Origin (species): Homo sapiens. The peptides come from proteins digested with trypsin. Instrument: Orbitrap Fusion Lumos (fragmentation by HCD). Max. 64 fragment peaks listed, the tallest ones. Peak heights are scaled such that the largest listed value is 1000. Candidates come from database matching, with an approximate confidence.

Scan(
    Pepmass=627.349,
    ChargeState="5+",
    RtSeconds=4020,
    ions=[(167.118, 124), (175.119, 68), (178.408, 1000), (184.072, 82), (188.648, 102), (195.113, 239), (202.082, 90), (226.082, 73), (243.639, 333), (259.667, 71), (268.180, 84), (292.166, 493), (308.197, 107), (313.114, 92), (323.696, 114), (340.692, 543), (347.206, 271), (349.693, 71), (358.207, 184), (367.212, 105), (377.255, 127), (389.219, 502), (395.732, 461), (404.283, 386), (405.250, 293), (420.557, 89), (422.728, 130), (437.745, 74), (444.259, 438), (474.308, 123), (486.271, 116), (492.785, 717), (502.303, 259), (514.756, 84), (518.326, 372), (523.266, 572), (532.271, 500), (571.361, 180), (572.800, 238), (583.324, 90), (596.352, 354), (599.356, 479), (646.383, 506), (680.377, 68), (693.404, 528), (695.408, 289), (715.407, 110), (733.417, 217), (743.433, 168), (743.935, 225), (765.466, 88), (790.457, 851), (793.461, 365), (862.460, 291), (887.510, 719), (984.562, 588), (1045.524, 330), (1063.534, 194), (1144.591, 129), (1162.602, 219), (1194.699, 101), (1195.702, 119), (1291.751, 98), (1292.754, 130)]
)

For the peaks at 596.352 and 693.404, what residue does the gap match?
Peak-to-peak difference 97.052; matches proline (P), residue mass 97.053.

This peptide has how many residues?
It has 27 residues.

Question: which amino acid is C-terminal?
That is arginine (R).

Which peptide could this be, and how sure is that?
1) (tmtpro)-VNQSENSVPPPPPPPPPLPPPPPNPIR (confidence 0.99)

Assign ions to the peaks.
y1+: 175.119
y5+: 596.352
y6+: 693.404
y6++: 347.206
y7+: 790.457
y7++: 395.732
y8+: 887.510
y8++: 444.259
y9+: 984.562
y9++: 492.785
y11+: 1194.699
y12+: 1291.751
y14++: 743.433
b1+: 404.283
b2+: 518.326
b3+: 646.383
b4+: 733.417
b5+: 862.460
b7+: 1063.534
b8+: 1162.602
b4-H2O+: 715.407
b7-H2O+: 1045.524
b8-H2O+: 1144.591
internal-PP-CO: 167.118
internal-NS-H2O: 184.072
internal-PP: 195.113
internal-NS: 202.082
internal-PPP: 292.166
internal-PPL: 308.197
internal-PPPP: 389.219
internal-PPPL: 405.250
internal-PPPPP: 486.271
internal-PPPPL: 502.303
internal-PPPPPP: 583.324
internal-PPPPPL: 599.356
y14++ iso1: 743.935
y11+ iso1: 1195.702
y12+ iso1: 1292.754

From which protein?
Shootin-1 (SHTN1, A0MZ66), residues 345 to 371.